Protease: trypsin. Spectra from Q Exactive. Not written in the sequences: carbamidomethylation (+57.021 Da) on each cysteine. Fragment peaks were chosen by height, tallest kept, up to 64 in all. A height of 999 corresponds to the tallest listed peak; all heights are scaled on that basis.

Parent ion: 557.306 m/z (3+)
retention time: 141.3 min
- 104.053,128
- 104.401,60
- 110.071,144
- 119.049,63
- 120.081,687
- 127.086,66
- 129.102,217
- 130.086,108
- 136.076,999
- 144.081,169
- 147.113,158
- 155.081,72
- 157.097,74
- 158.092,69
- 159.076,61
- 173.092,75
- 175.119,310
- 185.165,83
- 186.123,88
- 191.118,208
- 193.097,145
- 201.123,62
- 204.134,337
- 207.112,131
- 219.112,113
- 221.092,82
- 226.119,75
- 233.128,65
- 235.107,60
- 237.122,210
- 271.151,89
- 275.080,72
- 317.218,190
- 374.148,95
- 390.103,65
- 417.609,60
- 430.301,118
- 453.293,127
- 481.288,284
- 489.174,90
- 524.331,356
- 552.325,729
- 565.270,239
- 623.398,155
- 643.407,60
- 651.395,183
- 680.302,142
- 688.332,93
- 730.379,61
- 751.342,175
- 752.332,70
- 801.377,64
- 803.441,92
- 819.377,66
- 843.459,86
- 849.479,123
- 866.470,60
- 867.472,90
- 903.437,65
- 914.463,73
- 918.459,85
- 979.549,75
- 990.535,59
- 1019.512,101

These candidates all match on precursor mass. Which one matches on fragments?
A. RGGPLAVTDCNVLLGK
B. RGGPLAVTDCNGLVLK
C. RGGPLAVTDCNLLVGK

Answer: A
b and y ions matched to peaks: 13 for A, 10 for B and 11 for C.

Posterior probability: 99%
Identified fragments: 129.10 (y1-H2O); 130.09 (y1-NH3); 147.11 (y1); 186.12 (y2-H2O); 204.13 (y2); 271.15 (b3); 317.22 (y3); 374.15 (CNV internal); 430.30 (y4); 453.29 (a5); 481.29 (b5); 489.17 (DCNV internal); 524.33 (a6); 552.33 (b6); 623.40 (a7); 643.41 (y6); 651.40 (b7); 803.44 (y7); 867.47 (b9); 918.46 (y8); 1019.51 (y9)